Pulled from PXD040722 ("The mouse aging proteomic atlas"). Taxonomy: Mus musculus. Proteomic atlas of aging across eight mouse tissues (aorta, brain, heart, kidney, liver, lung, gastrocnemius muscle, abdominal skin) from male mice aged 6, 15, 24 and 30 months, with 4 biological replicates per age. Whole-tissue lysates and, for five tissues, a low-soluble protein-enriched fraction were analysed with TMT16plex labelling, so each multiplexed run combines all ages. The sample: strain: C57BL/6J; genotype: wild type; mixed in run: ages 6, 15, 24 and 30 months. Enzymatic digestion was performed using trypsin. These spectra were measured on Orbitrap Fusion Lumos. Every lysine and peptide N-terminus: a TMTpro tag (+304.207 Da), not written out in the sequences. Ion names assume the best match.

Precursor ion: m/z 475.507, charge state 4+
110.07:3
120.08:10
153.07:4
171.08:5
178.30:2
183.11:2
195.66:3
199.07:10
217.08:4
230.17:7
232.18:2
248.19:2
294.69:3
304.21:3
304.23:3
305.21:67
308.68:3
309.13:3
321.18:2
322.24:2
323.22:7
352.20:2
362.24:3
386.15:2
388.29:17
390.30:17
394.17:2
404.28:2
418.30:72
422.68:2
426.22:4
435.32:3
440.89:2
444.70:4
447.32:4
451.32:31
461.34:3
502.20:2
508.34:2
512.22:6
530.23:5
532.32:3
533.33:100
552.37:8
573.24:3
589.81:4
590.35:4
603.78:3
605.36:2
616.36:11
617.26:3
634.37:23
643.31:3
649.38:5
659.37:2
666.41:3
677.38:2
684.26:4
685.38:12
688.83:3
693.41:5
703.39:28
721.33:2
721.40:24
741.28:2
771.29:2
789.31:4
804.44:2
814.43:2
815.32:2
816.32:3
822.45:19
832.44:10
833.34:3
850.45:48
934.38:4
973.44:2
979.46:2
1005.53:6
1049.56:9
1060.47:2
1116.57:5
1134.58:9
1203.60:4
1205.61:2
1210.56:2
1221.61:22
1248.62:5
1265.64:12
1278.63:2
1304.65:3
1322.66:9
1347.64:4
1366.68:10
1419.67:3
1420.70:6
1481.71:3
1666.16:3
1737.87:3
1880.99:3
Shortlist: none found